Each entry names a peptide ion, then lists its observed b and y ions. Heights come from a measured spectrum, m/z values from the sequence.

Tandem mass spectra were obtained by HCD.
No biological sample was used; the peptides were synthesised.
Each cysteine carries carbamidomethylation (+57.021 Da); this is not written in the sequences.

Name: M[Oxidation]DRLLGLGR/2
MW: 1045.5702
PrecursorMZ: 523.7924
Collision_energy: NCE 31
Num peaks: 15
175.119 21 y1
232.140 9 y2
263.070 1 b2
345.224 4 y3
351.684 1 b6++
392.761 100 y7++
402.246 31 y4
419.171 5 b3
450.275 8 y8++
515.330 20 y5
628.414 30 y6
645.339 9 b5
702.360 9 b6
815.444 11 b7
872.466 12 b8

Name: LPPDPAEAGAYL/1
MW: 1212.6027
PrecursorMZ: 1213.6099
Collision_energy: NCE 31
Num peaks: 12
211.144 14 b2
423.224 8 y4
520.277 3 b5
591.314 5 b6
623.304 4 y6
720.356 12 b7
791.393 58 y8
848.415 8 b9
919.452 26 b10
1003.473 14 y10
1082.515 21 b11
1100.526 100 y11

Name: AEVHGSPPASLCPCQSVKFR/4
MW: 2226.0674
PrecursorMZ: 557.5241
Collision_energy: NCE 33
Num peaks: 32
175.119 21 y1
201.087 4 b2
219.111 4 b4++
322.187 7 y2
339.664 23 b7++
341.180 8 y8+++
388.190 8 b8++
394.523 4 y9+++
423.709 8 b9++
437.214 5 b4
450.282 8 y3
462.740 13 y7++
467.225 9 b10++
494.236 4 b5
511.266 100 y8++
517.259 9 y13+++
523.767 4 b11++
549.610 4 y14+++
581.268 31 b6
591.281 56 y9++
636.383 16 y5
647.823 5 y10++
678.321 11 b7
691.339 22 y11++
726.858 6 y12++
764.441 15 y6
775.384 11 y13++
846.410 11 b9
924.472 9 y7
933.442 10 b10
1021.525 38 y8
1181.555 5 y9

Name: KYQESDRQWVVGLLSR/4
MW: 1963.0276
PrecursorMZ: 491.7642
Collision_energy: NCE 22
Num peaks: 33
175.119 1 y1
188.121 2 y3++
244.663 3 y4++
262.151 10 y2
273.174 4 y5++
292.166 1 b2
303.147 1 b7+++
322.708 8 y6++
372.242 1 y7++
375.235 28 y3
407.860 7 b9+++
440.883 4 b10+++
454.217 1 b7++
473.905 1 b11+++
488.319 9 y4
492.913 2 b12+++
518.246 6 b8++
530.607 1 b13+++
545.341 71 y5
549.267 1 b4
568.302 1 b14+++
611.286 59 b9++
612.651 1 y15+++
644.409 29 y6
660.820 100 b10++
664.875 1 y11++
708.391 1 y12++
710.354 15 b11++
738.865 25 b12++
751.326 1 b6
772.913 1 y13++
795.407 8 b13++
1035.485 1 b8